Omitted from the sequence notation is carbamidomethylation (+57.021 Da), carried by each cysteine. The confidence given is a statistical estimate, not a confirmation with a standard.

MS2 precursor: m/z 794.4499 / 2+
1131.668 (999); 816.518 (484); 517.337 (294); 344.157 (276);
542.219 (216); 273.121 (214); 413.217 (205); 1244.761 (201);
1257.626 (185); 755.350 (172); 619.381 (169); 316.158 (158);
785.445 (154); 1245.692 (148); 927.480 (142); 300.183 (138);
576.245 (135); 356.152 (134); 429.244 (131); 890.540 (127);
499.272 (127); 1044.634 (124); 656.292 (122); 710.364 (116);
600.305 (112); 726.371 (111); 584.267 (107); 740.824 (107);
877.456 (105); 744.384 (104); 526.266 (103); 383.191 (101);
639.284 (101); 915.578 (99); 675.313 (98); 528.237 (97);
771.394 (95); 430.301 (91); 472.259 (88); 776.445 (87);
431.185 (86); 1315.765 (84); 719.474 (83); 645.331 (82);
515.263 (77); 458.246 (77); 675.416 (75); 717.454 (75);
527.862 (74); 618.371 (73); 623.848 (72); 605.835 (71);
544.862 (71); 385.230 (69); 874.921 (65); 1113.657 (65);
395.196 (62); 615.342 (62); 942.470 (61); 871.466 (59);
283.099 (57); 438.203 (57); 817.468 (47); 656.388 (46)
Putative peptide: ASNALSEVVVTSLGIK
Reliability: 99%
Other candidates: none
Molecular formula: C69H122N18O24 | Calculated monoisotopic mass: 1586.8879 Da | Mass error: -1.7 ppm | Intensity explained: 44% | Cleavages seen: 10 of 15 | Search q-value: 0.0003 | Protein: SusC-like TonB-dependent receptor (Fjoh_4559, A5FB67) | Protein positions: 96-111 | Taxon: Flavobacterium johnsoniae | Precursor neutral mass: 1586.885 Da | Specificity: one end was not made by the enzyme
Peaks accounted for:
* 1131.668 = y11
* 816.518 = y8
* 517.337 = y5
* 344.157 = b4
* 273.121 = b3
* 1244.761 = y12
* 755.350 = b8-NH3
* 785.445 = p-H2O²⁺
* 1044.634 = y10
* 656.292 = b7-NH3
* 526.266 = b6-H2O
* 915.578 = y9
* 430.301 = y4
* 1315.765 = y13
* 717.454 = y7
* 618.371 = y6
* 1113.657 = y11-H2O
* 871.466 = b9

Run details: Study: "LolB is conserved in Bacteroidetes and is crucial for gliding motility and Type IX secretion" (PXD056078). The sample was taken from Flavobacterium johnsoniae. The sample was digested using trypsin. Mass spectrometer used: timsTOF Pro.